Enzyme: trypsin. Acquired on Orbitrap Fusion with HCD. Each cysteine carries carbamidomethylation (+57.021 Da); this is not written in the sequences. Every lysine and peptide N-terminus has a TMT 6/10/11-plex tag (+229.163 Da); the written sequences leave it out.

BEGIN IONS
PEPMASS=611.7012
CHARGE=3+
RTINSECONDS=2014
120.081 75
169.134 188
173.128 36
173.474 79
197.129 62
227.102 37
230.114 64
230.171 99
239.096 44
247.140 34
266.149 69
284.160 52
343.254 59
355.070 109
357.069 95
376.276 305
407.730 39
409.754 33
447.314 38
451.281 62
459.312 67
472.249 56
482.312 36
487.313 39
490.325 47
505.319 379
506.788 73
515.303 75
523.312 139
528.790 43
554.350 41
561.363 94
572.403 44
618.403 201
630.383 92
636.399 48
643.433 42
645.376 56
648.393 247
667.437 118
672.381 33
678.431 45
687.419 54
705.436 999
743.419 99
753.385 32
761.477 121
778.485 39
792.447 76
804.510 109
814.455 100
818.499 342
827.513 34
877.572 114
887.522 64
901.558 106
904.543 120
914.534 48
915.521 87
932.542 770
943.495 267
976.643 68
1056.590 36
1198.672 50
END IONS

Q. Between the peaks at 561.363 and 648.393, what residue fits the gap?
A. A difference of 87.030 is observed; it matches serine (S), residue mass 87.032.

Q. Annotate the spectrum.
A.
- y1, 376.276
- y2, 505.319
- y3, 618.403
- y4, 705.436
- y5, 804.510
- y6, 901.558
- y6^2, 451.281
- b1, 343.254
- b2, 490.325
- b3, 561.363
- b4, 648.393
- b5, 761.477
- b6, 818.499
- b7, 932.542
- y2-18, 487.313
- y4-18, 687.419
- b4-18, 630.383
- b7-18, 914.534
- b7-17, 915.521
- b10-17, 1198.672
- a7, 904.543
- int PV-28, 169.134
- int PV, 197.129
- int PVS-18, 266.149
- int PVS, 284.160
- imm(F), 120.081
- cleaved tag, 230.171

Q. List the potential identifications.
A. LFASLGNPVSLEK - confident

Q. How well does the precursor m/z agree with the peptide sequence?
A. Calculated m/z: 611.7011; error: +0.2 ppm.

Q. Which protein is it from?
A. EF-Hand domain-containing thioredoxin (CHLREDRAFT_205510, A0ABF7PHG1), residues 120 to 132; it is shared, with other genes numbering 1.

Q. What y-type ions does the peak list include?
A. y1, y2, y3, y4, y5 and y6.

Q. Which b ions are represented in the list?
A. b1, b2, b3, b4, b5, b6 and b7.